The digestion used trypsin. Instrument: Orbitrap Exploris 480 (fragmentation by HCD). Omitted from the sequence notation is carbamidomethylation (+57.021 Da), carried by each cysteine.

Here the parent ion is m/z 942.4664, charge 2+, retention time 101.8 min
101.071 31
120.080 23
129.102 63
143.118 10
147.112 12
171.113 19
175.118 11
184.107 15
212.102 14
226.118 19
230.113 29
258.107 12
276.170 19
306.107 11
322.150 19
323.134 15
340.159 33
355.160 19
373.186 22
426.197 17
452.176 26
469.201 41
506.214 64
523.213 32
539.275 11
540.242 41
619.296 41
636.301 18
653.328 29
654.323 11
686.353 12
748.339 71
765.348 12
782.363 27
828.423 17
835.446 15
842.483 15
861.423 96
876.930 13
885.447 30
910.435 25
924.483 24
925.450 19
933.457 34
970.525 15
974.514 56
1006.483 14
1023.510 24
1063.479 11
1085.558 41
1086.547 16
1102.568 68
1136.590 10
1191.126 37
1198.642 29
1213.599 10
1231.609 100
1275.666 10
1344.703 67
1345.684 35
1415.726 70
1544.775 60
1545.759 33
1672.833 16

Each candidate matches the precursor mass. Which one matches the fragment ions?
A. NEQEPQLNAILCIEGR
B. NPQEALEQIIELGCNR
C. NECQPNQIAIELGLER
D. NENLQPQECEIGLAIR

B
Match counts for b and y ions: 2 for A, 22 for B, 2 for C and 2 for D.

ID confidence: confident, 99%
What each peak is: Q immonium (101.071), internal-LG-28 (143.118), internal-LG (171.113), y1 (175.118), a2 (184.107), b2 (212.102), internal-PQ (226.118), internal-QE-28 (230.113), internal-QE (258.107), b3-18 (322.150), b3-17 (323.134), b3 (340.159), internal-PQE (355.160), internal-PQEA (426.197), b4-17 (452.176), b4 (469.201), y4 (506.214), b5-17 (523.213), b5 (540.242), y5 (619.296), b6-17 (636.301), b6 (653.328), y6 (748.339), b7-17 (765.348), b7 (782.363), y7 (861.423), y15-17^2 (876.930), y15^2 (885.447), b8 (910.435), parent-18^2 (933.457), y8 (974.514), b9-17 (1006.483), b9 (1023.510), y9-17 (1085.558), y9 (1102.568), b10 (1136.590), y10-18 (1213.599), y10 (1231.609), y11 (1344.703), y12 (1415.726), y13 (1544.775), y14 (1672.833)